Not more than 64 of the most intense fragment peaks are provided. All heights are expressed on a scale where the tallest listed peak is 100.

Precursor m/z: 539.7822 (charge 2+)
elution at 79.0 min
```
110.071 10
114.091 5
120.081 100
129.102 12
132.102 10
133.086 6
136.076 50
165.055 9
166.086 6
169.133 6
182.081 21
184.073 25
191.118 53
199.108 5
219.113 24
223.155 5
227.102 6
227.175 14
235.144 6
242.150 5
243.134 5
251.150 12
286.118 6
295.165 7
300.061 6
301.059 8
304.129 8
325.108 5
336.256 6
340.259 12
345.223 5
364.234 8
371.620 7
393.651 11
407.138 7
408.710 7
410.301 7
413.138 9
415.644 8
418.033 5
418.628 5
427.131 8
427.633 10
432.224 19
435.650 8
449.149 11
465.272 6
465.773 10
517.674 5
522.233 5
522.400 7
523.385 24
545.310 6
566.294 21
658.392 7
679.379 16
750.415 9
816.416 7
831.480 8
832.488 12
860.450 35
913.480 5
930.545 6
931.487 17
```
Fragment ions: 182.081 = y1 +Y, 295.165 = y2 +L, 432.224 = y3 +H, 545.310 = y4 +L, 658.392 = y5 +L, 860.450 = y7 +SD, 931.487 = y8 +A, 219.113 = b2 +FA, 913.480 = y8-H2O, 191.118 = a2, 223.155 = internal LH-CO, 227.175 = internal LL, 251.150 = internal LH, 364.234 = internal LLH, 110.071 = imm(H), 120.081 = imm(F), 136.076 = imm(Y)
Shortlist:
1) FASDLLHLY - 0.99
Modified residues: none
Explained intensity: 50%
Source protein: Monocarboxylate transporter 11 (SLC16A11, Q8NCK7)
Taxon: Homo sapiens

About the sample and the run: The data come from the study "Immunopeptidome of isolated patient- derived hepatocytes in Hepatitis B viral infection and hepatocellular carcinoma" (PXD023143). Sample from Homo sapiens. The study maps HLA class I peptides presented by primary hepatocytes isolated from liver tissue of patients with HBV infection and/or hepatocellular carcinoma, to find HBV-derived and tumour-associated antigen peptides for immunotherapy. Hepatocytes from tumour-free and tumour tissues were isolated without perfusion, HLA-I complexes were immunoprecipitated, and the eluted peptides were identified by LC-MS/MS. The sample: extract: HLA-I bound peptides (immunoprecipitation). Data were acquired on peptides that had not been treated with a protease. Setup: Orbitrap Fusion Lumos, HCD.